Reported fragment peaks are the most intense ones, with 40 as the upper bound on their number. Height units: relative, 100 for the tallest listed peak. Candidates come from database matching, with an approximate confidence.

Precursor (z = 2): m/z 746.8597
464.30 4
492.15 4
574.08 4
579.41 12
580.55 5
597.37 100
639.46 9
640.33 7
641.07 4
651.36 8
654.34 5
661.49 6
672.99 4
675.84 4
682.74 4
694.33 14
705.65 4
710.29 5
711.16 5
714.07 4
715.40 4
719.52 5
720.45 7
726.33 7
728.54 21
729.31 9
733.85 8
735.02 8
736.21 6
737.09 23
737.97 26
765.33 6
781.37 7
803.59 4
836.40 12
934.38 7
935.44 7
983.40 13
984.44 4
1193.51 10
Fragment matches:
- 579.41: y4
- 580.55: y4 isotope
- 597.37: y10^2
- 639.46: b6-H2O
- 694.33: y5
- 710.29: b7-H2O
- 728.54: b7
- 737.97: parent-H2O^2
- 765.33: y6
- 781.37: b8-H2O
- 836.40: y7
- 983.40: y8
- 984.44: y8 isotope
- 1193.51: y10
Leading candidate: EGLPLM[Oxidation]AADFQER
P(correct): 99%
Calculated mass: 1491.7028 Da | Precursor error: +1.4 ppm | Intensity explained: 60% | Cleavages seen: 6 of 12 | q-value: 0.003 | Species: Ceratopteris richardii

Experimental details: Organism of origin: Ceratopteris richardii. Experimental condition: run type: fraction series; material: frond extract; extract: native extract, size exclusion chromatography. Proteins were cut into peptides with trypsin. The data come from Orbitrap Fusion. Fragments were measured at unit resolution, so match them within 0.5 m/z.